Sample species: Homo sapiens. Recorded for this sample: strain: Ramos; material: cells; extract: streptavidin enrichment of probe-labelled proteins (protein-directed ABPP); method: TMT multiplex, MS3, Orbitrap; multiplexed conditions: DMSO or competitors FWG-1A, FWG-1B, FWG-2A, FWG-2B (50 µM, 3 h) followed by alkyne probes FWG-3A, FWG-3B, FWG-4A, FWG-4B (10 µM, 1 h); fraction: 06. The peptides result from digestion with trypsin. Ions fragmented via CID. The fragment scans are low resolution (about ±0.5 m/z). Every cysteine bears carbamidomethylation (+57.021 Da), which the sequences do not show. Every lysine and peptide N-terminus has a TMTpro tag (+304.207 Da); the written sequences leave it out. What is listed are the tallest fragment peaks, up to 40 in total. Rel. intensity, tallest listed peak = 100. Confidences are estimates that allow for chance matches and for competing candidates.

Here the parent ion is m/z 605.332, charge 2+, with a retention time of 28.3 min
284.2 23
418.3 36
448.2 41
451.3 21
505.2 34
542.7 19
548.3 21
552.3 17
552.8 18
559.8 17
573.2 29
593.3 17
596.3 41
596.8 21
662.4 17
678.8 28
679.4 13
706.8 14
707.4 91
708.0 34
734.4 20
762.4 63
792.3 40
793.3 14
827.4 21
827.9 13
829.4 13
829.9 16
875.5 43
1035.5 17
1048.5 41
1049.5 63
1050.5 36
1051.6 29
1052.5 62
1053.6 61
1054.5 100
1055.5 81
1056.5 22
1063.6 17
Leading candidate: LSQEICR
Posterior probability: 95%
Close rivals: none
Formula: C44[13C]7H89N13[15N]2O16S; Monoisotopic mass: 1208.6508 Da; Intensity explained: 26%; Bond coverage: 5 of 6; Protein's organism: Homo sapiens; Neutral mass: 1208.649 Da
What each peak is:
284.2 23 n/a
418.3 36 b(1)
448.2 41 y(3)
451.3 21 n/a
505.2 34 b(2)
542.7 19 n/a
548.3 21 n/a
552.3 17 n/a
552.8 18 n/a
559.8 17 n/a
573.2 29 n/a
593.3 17 n/a
596.3 41 parent-H2O^2
596.8 21 n/a
662.4 17 n/a
678.8 28 n/a
679.4 13 n/a
706.8 14 n/a
707.4 91 n/a
708.0 34 n/a
734.4 20 a(4)
762.4 63 b(4)
792.3 40 y(6)
793.3 14 y(6)+i
827.4 21 n/a
827.9 13 n/a
829.4 13 n/a
829.9 16 n/a
875.5 43 b(5)
1035.5 17 b(6)
1048.5 41 n/a
1049.5 63 n/a
1050.5 36 n/a
1051.6 29 n/a
1052.5 62 n/a
1053.6 61 n/a
1054.5 100 n/a
1055.5 81 n/a
1056.5 22 n/a
1063.6 17 n/a